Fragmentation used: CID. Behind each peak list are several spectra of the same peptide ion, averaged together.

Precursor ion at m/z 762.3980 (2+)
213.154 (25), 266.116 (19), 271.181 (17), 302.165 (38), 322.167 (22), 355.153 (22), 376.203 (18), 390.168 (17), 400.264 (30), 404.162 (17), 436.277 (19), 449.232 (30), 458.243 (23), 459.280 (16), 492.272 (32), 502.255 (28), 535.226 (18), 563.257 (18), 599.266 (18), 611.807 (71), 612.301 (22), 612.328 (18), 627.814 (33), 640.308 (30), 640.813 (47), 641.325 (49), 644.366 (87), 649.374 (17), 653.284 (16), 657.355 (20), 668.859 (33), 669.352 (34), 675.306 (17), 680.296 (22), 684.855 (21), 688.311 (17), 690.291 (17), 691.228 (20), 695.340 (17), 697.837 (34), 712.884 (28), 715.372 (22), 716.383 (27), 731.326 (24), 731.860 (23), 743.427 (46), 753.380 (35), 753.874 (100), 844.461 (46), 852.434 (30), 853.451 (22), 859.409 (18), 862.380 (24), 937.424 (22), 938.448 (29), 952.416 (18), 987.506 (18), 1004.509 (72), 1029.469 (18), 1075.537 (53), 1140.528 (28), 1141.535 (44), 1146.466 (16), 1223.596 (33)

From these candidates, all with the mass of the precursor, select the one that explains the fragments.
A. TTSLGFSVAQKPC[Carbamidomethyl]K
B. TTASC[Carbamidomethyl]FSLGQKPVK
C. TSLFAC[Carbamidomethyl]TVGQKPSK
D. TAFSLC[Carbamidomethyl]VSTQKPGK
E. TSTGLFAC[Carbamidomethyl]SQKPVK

C, TSLFAC[Carbamidomethyl]TVGQKPSK.

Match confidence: 0.99
Assignments:
ion	m/z
y4	459.28
y6	644.37
y7	743.43
y8	844.46
y9	1004.51
y10	1075.54
y11++	611.81
b3	302.17
b4	449.23
b6	680.30
b9	937.42
b5-H2O	502.26
b8-H2O	862.38
precursor-H2O++	753.38
precursor-NH3++	753.87
y11++ M+1	612.30